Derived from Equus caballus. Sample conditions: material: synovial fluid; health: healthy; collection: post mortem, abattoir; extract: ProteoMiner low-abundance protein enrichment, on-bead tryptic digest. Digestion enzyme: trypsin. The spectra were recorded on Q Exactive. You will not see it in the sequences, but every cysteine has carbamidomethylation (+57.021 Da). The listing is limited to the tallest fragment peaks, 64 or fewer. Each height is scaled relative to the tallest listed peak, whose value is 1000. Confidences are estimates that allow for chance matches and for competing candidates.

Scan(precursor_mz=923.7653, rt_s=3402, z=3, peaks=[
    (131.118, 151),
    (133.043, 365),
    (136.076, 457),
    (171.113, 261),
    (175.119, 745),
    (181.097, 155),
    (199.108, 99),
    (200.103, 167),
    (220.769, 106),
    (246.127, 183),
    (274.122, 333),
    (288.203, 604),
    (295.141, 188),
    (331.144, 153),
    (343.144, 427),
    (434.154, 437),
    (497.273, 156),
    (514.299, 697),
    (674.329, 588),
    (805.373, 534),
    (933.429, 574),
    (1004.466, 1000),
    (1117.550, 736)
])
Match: ICCIGAGYVGGPTCSVIAQMCPEIR, 0.90
Modifications: only the fixed ones | Molecular formula: C115H189N33O36S5 | Calculated monoisotopic mass: 2768.2577 Da | Matched intensity: 90% | Cleavages seen: 10 of 24 | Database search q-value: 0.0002 | Neutral mass: 2768.274 Da | Residues the ladder does not order: I1-C2, I4-V16, P22-E23
Fragment matches: {"immonium C(cam)": 133.043, "immonium Y": 136.076, "int(IG)": 171.113, "y1": 175.119, "int(PT-H2O)": 181.097, "int(PT)": 199.108, "int(AQ)": 200.103, "a2": 246.127, "b2": 274.122, "y2": 288.203, "int(CIG)": 331.144, "b3": 434.154, "y4-NH3": 497.273, "y4": 514.299, "y5": 674.329, "y6": 805.373, "y7": 933.429, "y8": 1004.466, "y9": 1117.550}